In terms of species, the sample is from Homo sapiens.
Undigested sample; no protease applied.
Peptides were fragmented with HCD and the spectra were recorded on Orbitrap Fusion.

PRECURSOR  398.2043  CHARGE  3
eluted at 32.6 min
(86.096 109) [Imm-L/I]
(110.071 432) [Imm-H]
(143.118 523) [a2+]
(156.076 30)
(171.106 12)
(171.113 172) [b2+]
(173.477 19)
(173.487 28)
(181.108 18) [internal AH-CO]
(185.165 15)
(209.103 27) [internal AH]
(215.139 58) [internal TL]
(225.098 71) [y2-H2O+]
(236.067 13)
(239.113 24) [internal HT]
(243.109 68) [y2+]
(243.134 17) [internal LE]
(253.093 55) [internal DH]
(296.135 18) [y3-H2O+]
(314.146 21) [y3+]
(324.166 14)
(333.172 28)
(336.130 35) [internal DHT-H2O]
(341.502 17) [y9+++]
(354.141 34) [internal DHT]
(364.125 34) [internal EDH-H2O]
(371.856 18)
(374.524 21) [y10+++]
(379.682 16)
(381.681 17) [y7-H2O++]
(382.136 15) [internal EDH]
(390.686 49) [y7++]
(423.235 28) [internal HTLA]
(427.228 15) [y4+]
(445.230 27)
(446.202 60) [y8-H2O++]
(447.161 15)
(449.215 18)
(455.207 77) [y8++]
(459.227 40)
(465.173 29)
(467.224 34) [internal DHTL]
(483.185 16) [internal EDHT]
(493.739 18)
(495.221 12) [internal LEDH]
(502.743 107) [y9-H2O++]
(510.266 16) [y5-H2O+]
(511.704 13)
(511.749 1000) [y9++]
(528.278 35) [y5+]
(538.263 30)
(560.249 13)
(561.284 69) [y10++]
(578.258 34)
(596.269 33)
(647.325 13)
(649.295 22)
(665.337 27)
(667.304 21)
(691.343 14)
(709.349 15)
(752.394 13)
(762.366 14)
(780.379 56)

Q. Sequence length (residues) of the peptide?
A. A total of 11 residues.

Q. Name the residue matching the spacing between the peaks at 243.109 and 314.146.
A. A difference of 71.037 is observed; it matches alanine (A), residue mass 71.037.

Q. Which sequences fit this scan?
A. AVLEDHTLAHS [99%]